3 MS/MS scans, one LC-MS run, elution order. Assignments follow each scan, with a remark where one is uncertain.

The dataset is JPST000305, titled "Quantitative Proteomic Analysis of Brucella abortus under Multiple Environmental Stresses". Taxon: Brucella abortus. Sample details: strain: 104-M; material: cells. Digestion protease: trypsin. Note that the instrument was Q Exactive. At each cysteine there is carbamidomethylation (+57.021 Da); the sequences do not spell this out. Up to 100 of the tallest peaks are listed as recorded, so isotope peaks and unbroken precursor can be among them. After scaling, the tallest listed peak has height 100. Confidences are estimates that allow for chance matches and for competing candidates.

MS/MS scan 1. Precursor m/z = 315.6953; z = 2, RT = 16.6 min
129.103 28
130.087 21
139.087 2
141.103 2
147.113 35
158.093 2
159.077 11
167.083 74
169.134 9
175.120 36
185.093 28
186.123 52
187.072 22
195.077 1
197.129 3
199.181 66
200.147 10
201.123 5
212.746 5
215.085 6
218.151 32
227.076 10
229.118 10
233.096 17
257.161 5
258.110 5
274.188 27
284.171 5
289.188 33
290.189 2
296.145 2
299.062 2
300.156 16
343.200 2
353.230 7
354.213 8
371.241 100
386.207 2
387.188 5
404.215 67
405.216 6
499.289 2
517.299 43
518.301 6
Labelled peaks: nothing assigned
First choice: none found

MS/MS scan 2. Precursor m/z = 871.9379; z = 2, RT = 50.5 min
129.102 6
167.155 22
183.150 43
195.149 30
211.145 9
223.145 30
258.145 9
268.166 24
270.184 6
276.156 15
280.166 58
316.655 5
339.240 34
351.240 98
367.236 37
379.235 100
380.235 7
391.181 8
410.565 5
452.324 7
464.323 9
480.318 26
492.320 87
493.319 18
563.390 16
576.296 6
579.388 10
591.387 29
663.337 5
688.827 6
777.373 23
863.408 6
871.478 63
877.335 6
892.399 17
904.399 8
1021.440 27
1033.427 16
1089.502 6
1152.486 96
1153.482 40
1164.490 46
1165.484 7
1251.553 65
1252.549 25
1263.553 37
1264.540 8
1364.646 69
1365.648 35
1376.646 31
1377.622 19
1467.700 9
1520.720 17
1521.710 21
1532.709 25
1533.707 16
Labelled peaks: nothing assigned
First choice: unidentified

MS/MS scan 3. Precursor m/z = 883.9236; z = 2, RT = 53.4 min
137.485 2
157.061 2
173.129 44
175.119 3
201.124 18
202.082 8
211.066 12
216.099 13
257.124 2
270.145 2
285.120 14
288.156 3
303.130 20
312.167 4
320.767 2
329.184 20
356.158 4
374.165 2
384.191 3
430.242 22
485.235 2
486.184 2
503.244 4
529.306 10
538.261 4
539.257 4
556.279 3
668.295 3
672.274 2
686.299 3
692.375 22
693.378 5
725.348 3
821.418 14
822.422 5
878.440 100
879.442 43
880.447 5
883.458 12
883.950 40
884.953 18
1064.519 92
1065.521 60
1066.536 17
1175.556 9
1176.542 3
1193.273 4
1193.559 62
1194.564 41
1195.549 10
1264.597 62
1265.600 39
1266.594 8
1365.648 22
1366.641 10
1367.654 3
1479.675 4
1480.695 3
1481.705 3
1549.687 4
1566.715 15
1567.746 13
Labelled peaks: 175.12 [y1] | 1193.56 [y11] | 1264.60 [y12] | 503.24 [b6] | 1175.56 [y11-18] | 1176.54 [y11-17] | 485.24 [b6-18] | 556.28 [b7-18] | 257.12 [int(GAQ)] | 1194.56 [y11 iso1] | 1265.60 [y12 iso1] | 1266.59 [y12 iso2]
First choice: AVSSSAAAGAQKM(+15.99)TGEER (60%)